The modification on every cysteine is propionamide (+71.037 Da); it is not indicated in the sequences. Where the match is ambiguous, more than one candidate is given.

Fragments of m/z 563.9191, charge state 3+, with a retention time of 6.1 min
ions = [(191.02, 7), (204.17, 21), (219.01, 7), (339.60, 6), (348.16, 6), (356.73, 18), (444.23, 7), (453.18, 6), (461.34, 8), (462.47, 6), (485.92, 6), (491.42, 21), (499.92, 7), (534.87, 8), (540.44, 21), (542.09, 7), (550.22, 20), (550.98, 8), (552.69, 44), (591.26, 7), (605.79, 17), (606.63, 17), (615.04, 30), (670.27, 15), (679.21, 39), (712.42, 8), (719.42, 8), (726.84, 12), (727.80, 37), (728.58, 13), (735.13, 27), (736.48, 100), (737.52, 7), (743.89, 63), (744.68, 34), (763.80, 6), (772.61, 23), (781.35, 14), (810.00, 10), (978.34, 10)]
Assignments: 204.17 is y2 +GK, 461.34 is y4 +QE, 712.42 is y6 +NH, 356.73 is y6^2, 499.92 is y9^2 +GND, 550.22 is y10^2 +T, 615.04 is y11^2 +E, 736.48 is y13^2 +DK, 810.00 is y14^2 +F, 540.44 is y14^3, 219.01 is b2 +AF, 591.26 is b5 +DKE, 978.34 is b9, 743.89 is b13^2, 772.61 is b14^2 +G, 605.79 is y11-H2O^2, 191.02 is a2, 491.42 is y13^3 or y9-NH3^2, 679.21 is y12^2 or b12^2
First choice: AFDKETGNDNHQEGK [confident]
PTMs: none | Formula: C69H104N22O28 | Precursor error: -2.1 ppm | Explained intensity: 60% | Bonds covered: 9 of 14 | Source protein: Chaperone protein DnaJ (dnaJ, A0A4P9CCK5) | Residues: 363-377 | Species: Eubacterium maltosivorans | Measured neutral mass: 1688.735 Da

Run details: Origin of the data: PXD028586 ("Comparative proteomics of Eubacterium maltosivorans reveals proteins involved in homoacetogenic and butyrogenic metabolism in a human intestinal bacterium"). The material is from Eubacterium maltosivorans. Recorded for this sample: material: cells; time: late exponential phase. Digestion: trypsin. MS instrument: LTQ Orbitrap | fragmentation: CID. Expect fragment mass errors of up to 0.5 m/z.